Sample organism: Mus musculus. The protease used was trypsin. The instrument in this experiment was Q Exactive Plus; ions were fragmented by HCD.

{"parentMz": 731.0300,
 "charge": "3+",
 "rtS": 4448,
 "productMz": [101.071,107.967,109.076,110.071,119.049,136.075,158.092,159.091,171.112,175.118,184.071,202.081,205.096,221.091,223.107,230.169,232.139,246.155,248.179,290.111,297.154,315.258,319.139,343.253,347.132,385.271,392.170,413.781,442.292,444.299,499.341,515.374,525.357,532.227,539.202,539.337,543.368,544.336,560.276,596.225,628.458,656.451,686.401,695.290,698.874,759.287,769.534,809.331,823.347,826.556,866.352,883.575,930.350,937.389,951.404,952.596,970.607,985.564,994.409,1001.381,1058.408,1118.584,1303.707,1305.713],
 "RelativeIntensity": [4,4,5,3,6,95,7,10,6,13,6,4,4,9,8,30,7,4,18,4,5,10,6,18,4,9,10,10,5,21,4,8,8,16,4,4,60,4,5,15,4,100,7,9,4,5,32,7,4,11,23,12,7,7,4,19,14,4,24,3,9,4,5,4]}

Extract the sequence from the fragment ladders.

The precursor's neutral mass is 2190.068 Da, given m/z 731.0300 and charge 3+.

y fragments, read from the C-terminus, starting with one water and one proton (19.018):
y1 175.118: +156.100 = R
y2 232.139: +57.021 = G
y3 392.170: +160.031 = C(+57.02)
y4 539.202: +147.032 = M(+15.99)
y5 596.225: +57.023 = G
y6 759.287: +163.062 = Y
y8 930.350: +171.063 = a gap (could be G + N, in either order)
y9 1001.381: +71.031 = A
y10 1058.408: +57.027 = G
Mass difference, last y ion to MH+: 1132.67 = a gap, left open

b series | from N-terminus | start H+ (1.007):
b1 343.253: +342.246 = L/I with the terminal +229.16
b2 444.299: +101.046 = T
b3 543.368: +99.069 = V
b4 656.451: +113.083 = L/I
b5 769.534: +113.083 = L/I
b6 826.556: +57.022 = G
b7 883.575: +57.019 = G
b8 970.607: +87.032 = S

The complement of y 1058.408 lies 163.07 from b 970.607: Y

Sequence with mass gaps: [+229.1629]-LTVLLGGSYGA{171.063}YGM[+15.9949]C[+57.0215]GR. I and L are not distinguished.

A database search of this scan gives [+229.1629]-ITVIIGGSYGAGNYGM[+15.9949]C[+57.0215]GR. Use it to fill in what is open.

GN weighs 171.064, for the gap of 171.063.
Calculated mass 2190.076 Da; observed 2190.068 Da.

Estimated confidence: confident, 99%
Peak labels: {"136.075": "imm(Y)", "158.092": "y1-NH3", "171.112": "int(IG)", "175.118": "y1", "184.071": "int(GGS-H2O)", "202.081": "int(GGS)", "221.091": "int(YG)", "230.169": "whole tag", "232.139": "y2", "315.258": "a1", "343.253": "b1", "392.170": "y3", "444.299": "b2", "515.374": "a3", "525.357": "b3-H2O", "532.227": "y5-CH4SO", "539.202": "y4", "543.368": "b3", "596.225": "y5", "628.458": "a4", "656.451": "b4", "695.290": "y6-CH4SO", "759.287": "y6", "769.534": "b5", "809.331": "y7-CH4SO", "826.556": "b6", "866.352": "y8-CH4SO", "883.575": "b7", "930.350": "y8", "937.389": "y9-CH4SO", "952.596": "b8-H2O", "970.607": "b8", "994.409": "y10-CH4SO", "1001.381": "y9", "1058.408": "y10"}